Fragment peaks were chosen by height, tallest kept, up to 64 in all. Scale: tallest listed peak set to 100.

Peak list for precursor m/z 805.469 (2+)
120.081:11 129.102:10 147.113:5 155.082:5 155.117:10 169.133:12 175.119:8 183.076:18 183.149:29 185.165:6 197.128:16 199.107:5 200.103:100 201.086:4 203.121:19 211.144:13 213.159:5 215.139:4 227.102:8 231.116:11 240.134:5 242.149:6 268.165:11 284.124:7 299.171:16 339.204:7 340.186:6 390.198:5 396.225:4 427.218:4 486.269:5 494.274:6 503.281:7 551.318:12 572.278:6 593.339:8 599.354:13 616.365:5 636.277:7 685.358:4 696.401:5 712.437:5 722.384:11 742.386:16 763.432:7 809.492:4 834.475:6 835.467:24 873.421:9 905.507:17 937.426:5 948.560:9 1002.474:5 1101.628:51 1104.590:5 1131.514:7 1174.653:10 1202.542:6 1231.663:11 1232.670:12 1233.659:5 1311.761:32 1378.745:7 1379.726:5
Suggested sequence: AQVPIPVAAFLLNEK
Reliability: 99%
Molecular formula: C76H124N18O20
Monoisotopic mass: 1608.9239 Da
Intensity explained: 59%
Cleavages seen: 11 of 14
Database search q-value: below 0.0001
Measured neutral mass: 1608.923 Da
Matched peaks: [(120.08, "imm. F"), (129.10, "y1-H2O"), (147.11, "y1"), (169.13, "internal-VP-CO"), (183.08, "b2-NH3"), (183.15, "internal-PI-CO"), (197.13, "internal-VP"), (200.10, "b2"), (211.14, "internal-PI"), (242.15, "internal-VAA"), (268.17, "internal-PVA"), (299.17, "b3"), (339.20, "internal-PVAA"), (390.20, "y3"), (396.23, "b4"), (486.27, "internal-PVAAF"), (494.27, "y9-NH3 2+"), (503.28, "y4"), (551.32, "y10 2+"), (599.35, "internal-PVAAFL"), (616.37, "y5"), (763.43, "y6"), (834.48, "y7"), (905.51, "y8"), (1101.63, "y10"), (1311.76, "y12")]

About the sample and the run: Cleavage enzyme: trypsin. The data come from Q Exactive.